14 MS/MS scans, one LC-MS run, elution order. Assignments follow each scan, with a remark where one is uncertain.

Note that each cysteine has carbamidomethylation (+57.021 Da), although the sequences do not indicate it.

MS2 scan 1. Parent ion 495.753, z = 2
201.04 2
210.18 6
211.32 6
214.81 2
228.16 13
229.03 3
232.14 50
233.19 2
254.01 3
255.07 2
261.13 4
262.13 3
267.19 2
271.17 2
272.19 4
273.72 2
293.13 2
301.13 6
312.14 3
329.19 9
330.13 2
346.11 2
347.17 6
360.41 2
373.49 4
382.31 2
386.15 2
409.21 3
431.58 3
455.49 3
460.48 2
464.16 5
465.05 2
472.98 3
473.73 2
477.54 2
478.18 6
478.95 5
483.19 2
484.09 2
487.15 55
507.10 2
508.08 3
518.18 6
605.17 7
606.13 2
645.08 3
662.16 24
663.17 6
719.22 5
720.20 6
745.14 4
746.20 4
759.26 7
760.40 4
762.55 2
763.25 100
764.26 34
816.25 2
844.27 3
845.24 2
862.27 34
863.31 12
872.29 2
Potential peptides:
- KVTGSGNN(deam)GR (0.99)
Assigned peaks:
  210.18 b2-H2O
  228.16 b2
  232.14 y2
  301.13 a3
  312.14 b3-NH3
  329.19 b3
  347.17 y3
  487.15 precursor-H2O++
  518.18 y5
  605.17 y6
  606.13 y6 isotope
  662.16 y7
  663.17 y7 isotope
  759.26 b8
  760.40 b8 isotope
  763.25 y8
  764.26 y8 isotope
  816.25 b9
  844.27 y9-H2O
  862.27 y9
  863.31 y9 isotope

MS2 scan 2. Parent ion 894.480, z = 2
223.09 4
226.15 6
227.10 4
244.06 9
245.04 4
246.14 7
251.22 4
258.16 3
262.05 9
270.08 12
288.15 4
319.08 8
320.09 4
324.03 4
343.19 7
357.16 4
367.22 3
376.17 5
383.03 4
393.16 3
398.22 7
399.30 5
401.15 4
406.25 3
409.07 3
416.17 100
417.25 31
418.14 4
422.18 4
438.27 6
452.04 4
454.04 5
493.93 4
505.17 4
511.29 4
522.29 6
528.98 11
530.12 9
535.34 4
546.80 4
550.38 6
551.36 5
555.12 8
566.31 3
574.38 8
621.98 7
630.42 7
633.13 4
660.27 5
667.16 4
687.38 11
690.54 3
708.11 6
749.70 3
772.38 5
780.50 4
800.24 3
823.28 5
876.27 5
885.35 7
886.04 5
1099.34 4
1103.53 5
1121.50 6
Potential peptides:
- DKVQTLHGEIHIPGDK isolated at M+1 (0.99)
Assigned peaks:
  244.06 b2
  262.05 y2
  319.08 y3
  343.19 b3
  398.22 y4-H2O
  416.17 y4
  417.25 y4 isotope
  511.29 y5-H2O
  555.12 b5-NH3
  772.38 y14++
  1103.53 b10-H2O
  1121.50 b10

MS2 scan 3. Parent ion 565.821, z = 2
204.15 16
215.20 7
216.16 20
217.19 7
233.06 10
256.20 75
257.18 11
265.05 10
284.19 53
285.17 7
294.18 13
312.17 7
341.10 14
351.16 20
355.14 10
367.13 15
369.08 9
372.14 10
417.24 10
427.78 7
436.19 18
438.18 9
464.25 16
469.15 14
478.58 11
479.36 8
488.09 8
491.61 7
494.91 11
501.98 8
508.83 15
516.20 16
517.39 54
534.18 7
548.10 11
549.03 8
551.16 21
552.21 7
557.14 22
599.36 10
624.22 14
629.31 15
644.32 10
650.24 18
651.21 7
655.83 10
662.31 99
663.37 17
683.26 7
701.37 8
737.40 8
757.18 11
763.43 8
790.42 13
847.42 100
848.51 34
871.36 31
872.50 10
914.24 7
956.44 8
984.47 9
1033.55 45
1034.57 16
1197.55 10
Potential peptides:
- PWGKPTLGFK (0.99)
Assigned peaks:
  256.20 a2
  284.19 b2
  294.18 y2
  341.10 b3
  351.16 y3
  464.25 y4
  469.15 b4
  517.39 y9++
  644.32 y6-H2O
  650.24 b6-NH3
  651.21 b6-NH3 isotope
  662.31 y6
  663.37 y6 isotope
  763.43 b7-NH3
  790.42 y7
  847.42 y8
  848.51 y8 isotope
  984.47 b9
  1033.55 y9
  1034.57 y9 isotope

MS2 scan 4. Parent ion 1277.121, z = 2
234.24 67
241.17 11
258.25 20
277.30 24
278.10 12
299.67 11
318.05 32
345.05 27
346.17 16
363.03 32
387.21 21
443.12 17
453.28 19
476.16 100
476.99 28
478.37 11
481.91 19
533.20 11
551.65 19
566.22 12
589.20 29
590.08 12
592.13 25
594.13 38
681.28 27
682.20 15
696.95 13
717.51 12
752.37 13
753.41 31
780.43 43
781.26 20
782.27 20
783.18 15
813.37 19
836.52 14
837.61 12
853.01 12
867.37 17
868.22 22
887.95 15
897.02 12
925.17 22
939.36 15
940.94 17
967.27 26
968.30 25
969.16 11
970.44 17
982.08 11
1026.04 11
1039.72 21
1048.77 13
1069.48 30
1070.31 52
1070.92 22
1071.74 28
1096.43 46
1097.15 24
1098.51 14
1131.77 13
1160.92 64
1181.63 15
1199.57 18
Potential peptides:
- TREYMVSTKEEEPGYYLLESK isolated at M+1 (0.99)
Assigned peaks:
  234.24 y2
  241.17 b2-NH3
  258.25 b2
  345.05 y3-H2O
  363.03 y3
  387.21 b3
  476.16 y4
  476.99 y4 isotope
  533.20 b4-NH3
  589.20 y5
  590.08 y5 isotope
  681.28 b5
  682.20 b5 isotope
  752.37 y6
  780.43 b6
  781.26 b6 isotope
  867.37 b7
  1069.48 y9
  1096.43 b9

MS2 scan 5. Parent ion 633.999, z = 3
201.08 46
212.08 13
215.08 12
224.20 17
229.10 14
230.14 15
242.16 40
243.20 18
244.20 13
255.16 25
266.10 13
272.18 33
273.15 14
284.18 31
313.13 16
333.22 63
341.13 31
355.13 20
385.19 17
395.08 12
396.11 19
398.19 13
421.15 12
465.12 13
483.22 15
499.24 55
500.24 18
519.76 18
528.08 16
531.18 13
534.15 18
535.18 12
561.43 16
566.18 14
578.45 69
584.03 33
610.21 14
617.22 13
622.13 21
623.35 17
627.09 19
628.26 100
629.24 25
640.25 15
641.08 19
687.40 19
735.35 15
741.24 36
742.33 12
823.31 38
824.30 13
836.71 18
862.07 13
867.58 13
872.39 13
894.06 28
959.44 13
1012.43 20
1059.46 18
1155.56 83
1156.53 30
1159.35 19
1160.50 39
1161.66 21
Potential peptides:
- ISTAGTTIPVSHISSN(deam)WK (0.98)
Assigned peaks:
  201.08 b2
  284.18 b3-H2O
  333.22 y2
  355.13 b4-H2O
  531.18 b6
  578.45 y10++
  622.13 y5
  628.26 precursor-H2O+++
  640.25 b13++
  735.35 y6
  872.39 y7
  894.06 y17++
  959.44 y8
  1155.56 y10
  1156.53 y10 isotope

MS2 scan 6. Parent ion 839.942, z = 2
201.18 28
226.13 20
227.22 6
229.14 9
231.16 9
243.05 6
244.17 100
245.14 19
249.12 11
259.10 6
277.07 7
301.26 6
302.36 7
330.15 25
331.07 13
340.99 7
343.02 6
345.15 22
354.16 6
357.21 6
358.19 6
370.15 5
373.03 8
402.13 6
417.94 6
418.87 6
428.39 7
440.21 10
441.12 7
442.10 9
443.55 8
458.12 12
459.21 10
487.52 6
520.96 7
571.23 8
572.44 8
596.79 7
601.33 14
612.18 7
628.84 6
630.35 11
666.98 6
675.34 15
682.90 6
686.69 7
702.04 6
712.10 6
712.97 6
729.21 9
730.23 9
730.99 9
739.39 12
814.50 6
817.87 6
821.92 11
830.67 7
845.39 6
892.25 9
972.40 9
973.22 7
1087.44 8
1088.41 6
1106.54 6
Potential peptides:
- SIEFNDGTKLDLTPK isolated at M+1 (0.99)
Assigned peaks:
  201.18 b2
  226.13 y2-H2O
  244.17 y2
  330.15 b3
  345.15 y3
  440.21 y4-H2O
  458.12 y4
  601.33 y11++
  739.39 y13++
  814.50 y7
  972.40 y9
  973.22 y9 isotope
  1087.44 y10 or b10-H2O

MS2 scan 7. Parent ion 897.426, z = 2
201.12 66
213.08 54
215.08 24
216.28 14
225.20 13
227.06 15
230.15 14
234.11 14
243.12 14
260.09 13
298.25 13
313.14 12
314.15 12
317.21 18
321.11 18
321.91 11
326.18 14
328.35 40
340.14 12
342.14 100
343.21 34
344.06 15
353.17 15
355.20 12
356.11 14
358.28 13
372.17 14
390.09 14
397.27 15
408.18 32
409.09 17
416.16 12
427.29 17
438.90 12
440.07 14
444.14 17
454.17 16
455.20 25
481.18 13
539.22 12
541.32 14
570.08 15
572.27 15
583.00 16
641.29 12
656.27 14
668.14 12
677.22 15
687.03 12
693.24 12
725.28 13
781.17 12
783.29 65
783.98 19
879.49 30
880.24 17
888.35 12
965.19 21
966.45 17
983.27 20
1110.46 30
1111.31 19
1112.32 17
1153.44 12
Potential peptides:
- DLPDEIKQEWMSSSK isolated at M+1 (0.95)
Assigned peaks:
  201.12 a2
  234.11 y2
  298.25 a3
  321.11 y3
  326.18 b3
  390.09 y4-H2O
  408.18 y4
  539.22 y5
  570.08 b5
  725.28 y6
  783.29 y13++
  1110.46 y9
  1111.31 y9 isotope

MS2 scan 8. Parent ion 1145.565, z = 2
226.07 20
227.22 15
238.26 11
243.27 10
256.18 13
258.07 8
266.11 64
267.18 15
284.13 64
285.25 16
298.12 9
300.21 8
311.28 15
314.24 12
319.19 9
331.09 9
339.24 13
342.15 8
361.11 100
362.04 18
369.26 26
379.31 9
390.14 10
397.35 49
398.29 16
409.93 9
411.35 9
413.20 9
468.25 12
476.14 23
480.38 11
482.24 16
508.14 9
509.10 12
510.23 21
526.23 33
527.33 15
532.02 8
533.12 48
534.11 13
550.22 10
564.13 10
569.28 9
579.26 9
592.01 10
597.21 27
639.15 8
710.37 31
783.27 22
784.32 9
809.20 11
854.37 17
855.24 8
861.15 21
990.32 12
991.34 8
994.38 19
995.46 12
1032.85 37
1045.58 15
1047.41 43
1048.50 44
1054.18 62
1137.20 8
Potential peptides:
- LIPSVLEAGEAYGETNIGN(deam)GER (0.85)
Assigned peaks:
  361.11 y3
  362.04 y3 isotope
  476.14 y4
  482.24 a5
  510.23 b5
  533.12 y5
  534.11 y5 isotope
  990.32 y9
  991.34 y9 isotope
  1032.85 y20++
  1047.41 y10

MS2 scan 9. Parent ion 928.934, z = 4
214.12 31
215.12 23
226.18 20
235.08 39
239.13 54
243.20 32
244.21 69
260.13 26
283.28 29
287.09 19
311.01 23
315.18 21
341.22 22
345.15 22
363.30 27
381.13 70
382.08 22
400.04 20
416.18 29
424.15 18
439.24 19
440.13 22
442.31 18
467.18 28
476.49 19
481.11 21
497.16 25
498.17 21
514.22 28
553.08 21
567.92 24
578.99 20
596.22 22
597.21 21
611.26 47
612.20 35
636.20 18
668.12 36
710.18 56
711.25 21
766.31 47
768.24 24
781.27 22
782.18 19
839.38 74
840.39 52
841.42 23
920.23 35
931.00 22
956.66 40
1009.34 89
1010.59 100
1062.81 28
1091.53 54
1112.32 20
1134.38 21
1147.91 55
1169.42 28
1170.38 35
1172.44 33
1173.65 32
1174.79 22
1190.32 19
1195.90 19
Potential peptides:
- HTWQDITDDGYITNHNPDGLNMYGIEVMVHPK isolated at M+2 (0.45)
- HTWQDITDDGYITN(deam)HNPDGLNMYGIEVMVHPK isolated at M+1 (0.25)
- HTWQDITDDGYITNHN(deam)PDGLNMYGIEVMVHPK isolated at M+1 (0.25)
The 1 Da shift has two readings: isotope or deamidation.
Assigned peaks, taking the likeliest candidate:
  239.13 b2
  244.21 y2
  381.13 y3
  382.08 y3 isotope
  553.08 b4
  611.26 y5
  668.12 b5
  710.18 y6
  711.25 y6 isotope
  781.27 b6
  839.38 y7
  956.66 b16++
  1009.34 y9
  1062.81 b18++
  1112.32 b9
  1147.91 b20++
  1169.42 b10
  1172.44 y10
  1190.32 y21++

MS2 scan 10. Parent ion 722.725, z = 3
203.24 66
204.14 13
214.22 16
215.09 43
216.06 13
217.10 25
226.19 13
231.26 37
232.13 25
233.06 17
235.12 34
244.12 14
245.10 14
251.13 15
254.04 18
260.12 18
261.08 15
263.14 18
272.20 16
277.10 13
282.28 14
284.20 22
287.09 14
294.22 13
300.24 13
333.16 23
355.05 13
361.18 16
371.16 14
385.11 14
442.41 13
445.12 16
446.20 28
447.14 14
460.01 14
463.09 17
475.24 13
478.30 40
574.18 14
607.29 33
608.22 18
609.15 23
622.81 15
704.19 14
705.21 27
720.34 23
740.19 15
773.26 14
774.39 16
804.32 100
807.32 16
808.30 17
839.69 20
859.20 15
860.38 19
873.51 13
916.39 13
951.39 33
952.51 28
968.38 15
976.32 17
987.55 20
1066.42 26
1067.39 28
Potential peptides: not identified

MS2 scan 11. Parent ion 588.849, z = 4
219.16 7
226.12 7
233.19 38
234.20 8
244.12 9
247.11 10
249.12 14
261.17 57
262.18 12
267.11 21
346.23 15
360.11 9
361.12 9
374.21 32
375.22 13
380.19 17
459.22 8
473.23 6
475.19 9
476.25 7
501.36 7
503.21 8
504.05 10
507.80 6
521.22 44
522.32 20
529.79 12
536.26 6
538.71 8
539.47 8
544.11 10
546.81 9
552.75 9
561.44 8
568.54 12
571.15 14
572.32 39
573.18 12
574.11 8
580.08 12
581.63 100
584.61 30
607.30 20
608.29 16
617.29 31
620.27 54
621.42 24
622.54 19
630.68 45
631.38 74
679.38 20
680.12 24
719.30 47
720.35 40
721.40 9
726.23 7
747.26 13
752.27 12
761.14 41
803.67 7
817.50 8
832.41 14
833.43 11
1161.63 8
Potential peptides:
- EHILLSK(but)NVGVPYIVVFLNK (0.85)
Assigned peaks:
  244.12 y2-NH3
  247.11 b4++
  249.12 b2-H2O
  261.17 y2
  267.11 b2
  374.21 y3
  380.19 b3
  475.19 b4-H2O
  507.80 b13+++
  521.22 y4
  522.32 y4 isotope
  546.81 y9++
  552.75 b9++
  581.63 b10++
  584.61 precursor-H2O++++
  620.27 y5
  621.42 y5 isotope
  630.68 b11++
  679.38 b12++
  719.30 y6
  761.14 b13++
  817.50 b14++
  832.41 y7
  1161.63 b10

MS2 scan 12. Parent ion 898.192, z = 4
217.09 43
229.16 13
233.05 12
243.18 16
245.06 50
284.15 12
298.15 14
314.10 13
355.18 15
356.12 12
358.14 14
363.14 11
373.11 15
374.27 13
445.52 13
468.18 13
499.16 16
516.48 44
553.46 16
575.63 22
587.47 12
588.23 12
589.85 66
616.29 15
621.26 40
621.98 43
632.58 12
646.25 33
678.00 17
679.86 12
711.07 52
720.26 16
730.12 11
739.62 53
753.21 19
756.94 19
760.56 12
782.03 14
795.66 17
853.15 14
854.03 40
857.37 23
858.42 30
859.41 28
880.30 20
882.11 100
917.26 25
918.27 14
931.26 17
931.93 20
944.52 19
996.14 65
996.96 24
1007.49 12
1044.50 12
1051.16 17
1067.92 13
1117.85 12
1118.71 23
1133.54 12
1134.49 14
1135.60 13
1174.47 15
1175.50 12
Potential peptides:
- RSWWHYDFLEGLDGVEPFIPAEGIQFHNTK isolated at M+1 (0.99)
Assigned peaks:
  499.16 y4
  516.48 b7++
  589.85 b8++
  616.29 b4
  621.26 y11++ or b15+++
  646.25 y5
  678.00 y12++
  711.07 b10++
  739.62 b11++
  753.21 b5
  882.11 b14++
  931.26 b15++
  944.52 y8
  996.14 b16++
  1044.50 b17++
  1117.85 b18++
  1174.47 b19++

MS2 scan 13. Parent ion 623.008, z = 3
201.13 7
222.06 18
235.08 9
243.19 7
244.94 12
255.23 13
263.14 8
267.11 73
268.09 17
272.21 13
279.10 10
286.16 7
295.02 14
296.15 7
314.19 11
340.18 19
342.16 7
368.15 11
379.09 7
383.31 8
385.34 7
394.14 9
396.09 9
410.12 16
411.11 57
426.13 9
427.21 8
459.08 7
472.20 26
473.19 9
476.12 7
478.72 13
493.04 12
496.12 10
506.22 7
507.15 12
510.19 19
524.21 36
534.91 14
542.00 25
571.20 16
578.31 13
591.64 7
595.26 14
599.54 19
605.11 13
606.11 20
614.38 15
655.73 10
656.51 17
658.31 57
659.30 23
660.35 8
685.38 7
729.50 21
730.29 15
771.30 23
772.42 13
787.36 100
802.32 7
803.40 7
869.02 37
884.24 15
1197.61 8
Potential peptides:
- MYDFLDK(but)LISVSLPR (0.75)
Assigned peaks:
  267.11 a2
  272.21 y2
  286.16 y5++
  295.02 b2
  368.15 y3-NH3
  385.34 y3
  410.12 b3
  472.20 y4
  473.19 y4 isotope
  542.00 y9++
  571.20 y5
  599.54 y10++
  605.11 b9++
  655.73 y11++
  658.31 y6
  659.30 y6 isotope
  729.50 y12++
  771.30 y7
  772.42 y7 isotope
  787.36 y13++
  1197.61 y10

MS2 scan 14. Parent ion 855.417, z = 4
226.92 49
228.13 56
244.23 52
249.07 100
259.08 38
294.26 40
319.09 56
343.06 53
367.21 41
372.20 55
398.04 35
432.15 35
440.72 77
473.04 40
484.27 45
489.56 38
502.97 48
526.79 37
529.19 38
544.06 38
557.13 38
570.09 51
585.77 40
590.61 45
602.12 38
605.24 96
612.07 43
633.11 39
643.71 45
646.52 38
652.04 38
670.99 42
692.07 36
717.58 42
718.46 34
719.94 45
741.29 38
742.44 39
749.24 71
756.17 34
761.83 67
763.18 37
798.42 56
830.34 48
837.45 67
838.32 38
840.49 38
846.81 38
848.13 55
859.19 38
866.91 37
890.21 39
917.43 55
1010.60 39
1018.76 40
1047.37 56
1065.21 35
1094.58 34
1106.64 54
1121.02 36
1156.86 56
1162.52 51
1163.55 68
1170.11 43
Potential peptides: unknown

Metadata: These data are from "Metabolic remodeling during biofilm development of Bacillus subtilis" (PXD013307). Organism(s): Bacillus subtilis subsp. subtilis NCIB 3610 = ATCC 6051 = DSM 10. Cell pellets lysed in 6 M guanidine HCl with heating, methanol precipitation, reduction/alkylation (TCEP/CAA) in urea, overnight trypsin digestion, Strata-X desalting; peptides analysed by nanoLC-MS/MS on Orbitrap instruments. Sample conditions: strain: NCIB 3610; material: pellicle biofilm cells; time: 28 h. Proteins were digested with trypsin. Precursor fragmentation: HCD. Low-resolution MS/MS; allow 0.5 m/z on fragment masses.